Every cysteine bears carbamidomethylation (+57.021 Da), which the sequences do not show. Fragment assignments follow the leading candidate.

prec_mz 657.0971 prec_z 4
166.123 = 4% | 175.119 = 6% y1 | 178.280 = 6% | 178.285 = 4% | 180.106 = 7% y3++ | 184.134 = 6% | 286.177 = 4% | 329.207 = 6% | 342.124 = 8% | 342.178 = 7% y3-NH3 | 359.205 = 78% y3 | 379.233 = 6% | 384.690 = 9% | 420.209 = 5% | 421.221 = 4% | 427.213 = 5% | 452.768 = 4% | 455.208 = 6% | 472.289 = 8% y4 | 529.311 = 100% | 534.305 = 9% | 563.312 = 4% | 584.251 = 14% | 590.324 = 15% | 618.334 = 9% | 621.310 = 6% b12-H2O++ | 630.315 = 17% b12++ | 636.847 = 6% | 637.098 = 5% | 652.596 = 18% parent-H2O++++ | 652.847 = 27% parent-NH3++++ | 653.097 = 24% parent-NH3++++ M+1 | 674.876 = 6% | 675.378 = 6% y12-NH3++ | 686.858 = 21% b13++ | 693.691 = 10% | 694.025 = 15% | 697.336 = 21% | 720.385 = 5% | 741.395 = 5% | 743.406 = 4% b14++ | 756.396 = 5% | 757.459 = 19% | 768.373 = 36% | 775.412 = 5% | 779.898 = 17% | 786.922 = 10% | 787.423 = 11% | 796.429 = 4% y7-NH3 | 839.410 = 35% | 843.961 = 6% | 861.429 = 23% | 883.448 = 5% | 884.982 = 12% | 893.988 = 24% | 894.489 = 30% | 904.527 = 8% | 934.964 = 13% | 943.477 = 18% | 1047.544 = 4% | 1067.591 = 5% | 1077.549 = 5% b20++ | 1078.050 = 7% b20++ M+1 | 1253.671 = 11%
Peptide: [Gln->pyro-Glu]-QIVQAHPM[Oxidation]GGIQIIPETNQVISPR
Conf.: good
Competing matches: none
PTMs: cyclisation to pyroglutamate on the N-terminus and oxidation on M8 | Backbone bonds with an ion: 6 of 23 | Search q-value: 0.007 | Residues the ladder does not order: Q1-Q12, P15-V20, S22-P23

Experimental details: Sample conditions: organism: Bacillus subtilis; material: purified RNA polymerase complex; genotype: RNAP from helD and rpoE (delta) deletion strain; treatment: delta added; extract: SEC-enriched crosslinked peptides; fraction: SEC fraction 6. The digesting enzyme was trypsin. MS instrument: Orbitrap Fusion Lumos.